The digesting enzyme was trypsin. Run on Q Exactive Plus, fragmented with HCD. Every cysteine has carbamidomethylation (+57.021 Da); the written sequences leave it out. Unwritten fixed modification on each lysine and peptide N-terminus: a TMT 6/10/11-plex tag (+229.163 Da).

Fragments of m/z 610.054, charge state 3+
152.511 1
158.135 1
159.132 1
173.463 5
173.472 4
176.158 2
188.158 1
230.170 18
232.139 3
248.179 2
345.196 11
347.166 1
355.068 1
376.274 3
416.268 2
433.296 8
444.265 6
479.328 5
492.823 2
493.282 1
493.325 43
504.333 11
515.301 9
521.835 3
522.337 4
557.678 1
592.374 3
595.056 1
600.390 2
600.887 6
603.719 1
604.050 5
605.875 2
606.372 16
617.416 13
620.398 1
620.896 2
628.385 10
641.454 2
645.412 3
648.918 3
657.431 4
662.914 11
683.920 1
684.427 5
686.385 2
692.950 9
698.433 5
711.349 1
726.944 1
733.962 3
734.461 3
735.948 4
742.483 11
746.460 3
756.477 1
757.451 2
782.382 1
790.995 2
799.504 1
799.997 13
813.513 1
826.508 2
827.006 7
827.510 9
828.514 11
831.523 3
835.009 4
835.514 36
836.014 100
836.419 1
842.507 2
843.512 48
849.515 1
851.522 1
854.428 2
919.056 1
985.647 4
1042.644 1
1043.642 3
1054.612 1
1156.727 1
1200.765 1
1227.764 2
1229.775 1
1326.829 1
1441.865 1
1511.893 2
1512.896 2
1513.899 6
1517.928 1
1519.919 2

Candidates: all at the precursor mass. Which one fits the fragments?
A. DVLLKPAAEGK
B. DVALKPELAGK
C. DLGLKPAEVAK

B = DVALKPELAGK. The b and y ion matches total 8 for A, 21 for B and 13 for C.

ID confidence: very high
Assignments: cleaved tag 230.170, b1 345.196, y1 376.274, a2 416.268, y2 433.296, b2 444.265, b5++ 493.325, y3 504.333, b3 515.301, y7-NH3++ 592.374, y4-NH3 600.390, y7++ 600.887, precursor-H2O+++ 604.050, b7++ 606.372, y4 617.416, b4 628.385, int VALK 641.454, y8-NH3++ 648.918, y8++ 657.431, b8++ 662.914, y9++ 692.950, b9++ 698.433, b10++ 726.944, y10-NH3++ 733.962, y10-NH3++ M+1 734.461, y10++ 742.483, y5 746.460, y6 843.512, b5 985.647, y7 1200.765